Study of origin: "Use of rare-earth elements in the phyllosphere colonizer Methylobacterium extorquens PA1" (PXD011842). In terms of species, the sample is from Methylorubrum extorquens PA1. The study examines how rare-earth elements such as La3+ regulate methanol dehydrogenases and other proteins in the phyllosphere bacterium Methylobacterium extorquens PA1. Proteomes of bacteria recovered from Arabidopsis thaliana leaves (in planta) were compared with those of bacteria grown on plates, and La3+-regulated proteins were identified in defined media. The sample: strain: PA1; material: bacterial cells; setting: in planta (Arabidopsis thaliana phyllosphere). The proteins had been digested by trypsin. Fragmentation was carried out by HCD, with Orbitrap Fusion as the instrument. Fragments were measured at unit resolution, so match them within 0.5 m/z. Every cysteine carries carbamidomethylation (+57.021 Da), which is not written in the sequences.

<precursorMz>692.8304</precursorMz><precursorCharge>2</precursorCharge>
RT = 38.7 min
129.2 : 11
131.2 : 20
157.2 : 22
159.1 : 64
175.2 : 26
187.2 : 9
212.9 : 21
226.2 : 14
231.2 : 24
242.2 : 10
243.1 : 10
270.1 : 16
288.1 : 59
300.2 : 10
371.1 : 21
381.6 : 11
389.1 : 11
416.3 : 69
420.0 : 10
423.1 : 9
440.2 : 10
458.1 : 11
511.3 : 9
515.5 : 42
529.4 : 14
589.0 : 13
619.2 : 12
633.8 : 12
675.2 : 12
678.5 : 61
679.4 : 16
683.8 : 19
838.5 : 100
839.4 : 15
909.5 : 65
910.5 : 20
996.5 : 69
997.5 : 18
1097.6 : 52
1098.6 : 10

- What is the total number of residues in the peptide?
  Residue count: 12.

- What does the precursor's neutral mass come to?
  (m/z − 1.00728) × 2 = 1383.646 Da.

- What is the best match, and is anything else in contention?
  1) TGETSACYVQIR, 99%

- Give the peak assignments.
  175.2,y_1
416.3,y_3
515.5,y_4
678.5,y_5
838.5,y_6
420.0,y_6++
909.5,y_7
996.5,y_8
1097.6,y_9
159.1,b_2
288.1,b_3
389.1,b_4
157.2,y_1-H2O
270.1,b_3-H2O
131.2,a_2
683.8,parent-H2O++
679.4,y_5 13C
839.4,y_6 13C
910.5,y_7 13C
997.5,y_8 13C
1098.6,y_9 13C

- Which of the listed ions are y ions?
  y1, y3, y4, y5, y6, y7, y8 and y9.